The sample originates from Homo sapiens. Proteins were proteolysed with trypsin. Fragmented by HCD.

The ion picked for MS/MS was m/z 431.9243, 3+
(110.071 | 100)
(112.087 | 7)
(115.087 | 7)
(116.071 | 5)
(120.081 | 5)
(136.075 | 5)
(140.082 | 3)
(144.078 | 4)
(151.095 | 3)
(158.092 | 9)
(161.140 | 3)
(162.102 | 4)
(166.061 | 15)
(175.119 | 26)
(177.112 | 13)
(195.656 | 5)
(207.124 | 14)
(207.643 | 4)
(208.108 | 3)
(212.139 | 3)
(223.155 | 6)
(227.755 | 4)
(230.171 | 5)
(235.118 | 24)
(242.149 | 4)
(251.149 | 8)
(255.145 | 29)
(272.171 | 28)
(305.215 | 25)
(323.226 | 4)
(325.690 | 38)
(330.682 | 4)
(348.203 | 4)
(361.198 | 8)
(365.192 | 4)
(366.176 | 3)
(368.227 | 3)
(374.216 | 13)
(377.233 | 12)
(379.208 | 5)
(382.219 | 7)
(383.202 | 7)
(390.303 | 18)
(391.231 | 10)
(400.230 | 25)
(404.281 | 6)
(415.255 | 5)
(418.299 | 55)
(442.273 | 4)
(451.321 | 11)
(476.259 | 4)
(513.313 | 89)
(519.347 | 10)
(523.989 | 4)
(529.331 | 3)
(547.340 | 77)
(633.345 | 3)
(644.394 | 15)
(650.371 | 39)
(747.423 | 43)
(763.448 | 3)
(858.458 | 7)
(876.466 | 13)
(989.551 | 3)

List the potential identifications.
(+304.21)-LEPHLQPR (very strong, 99%)

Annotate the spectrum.
175.12: y1, 272.17: y2, 400.23: y3, 513.31: y4, 650.37: y5, 325.69: y5(2+), 747.42: y6, 374.22: y6(2+), 876.47: y7, 418.30: b1, 547.34: b2, 644.39: b3, 391.23: b4(2+), 158.09: y1-NH3, 255.15: y2-NH3, 382.22: y3-H2O, 383.20: y3-NH3, 633.35: y5-NH3, 858.46: y7-H2O, 529.33: b2-H2O, 763.45: b4-H2O, 390.30: a1, 519.35: a2, 207.12: internal PH-CO, 223.16: internal HL-CO, 235.12: internal PH, 242.15: internal LQ, 251.15: internal HL, 348.20: internal PHL, 379.21: internal HLQ, 476.26: internal PHLQ, 110.07: immonium H, 112.09: immonium R-NH3, 305.22: whole tag

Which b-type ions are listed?
b1, b2, b3 and b4.

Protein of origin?
Interleukin-17 receptor A (IL17RA, Q96F46), residues 650 to 657.

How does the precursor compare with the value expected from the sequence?
The mass error is -1.1 ppm, as the calculated m/z is 431.9248.

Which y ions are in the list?
y1, y2, y3, y4, y5, y6 and y7.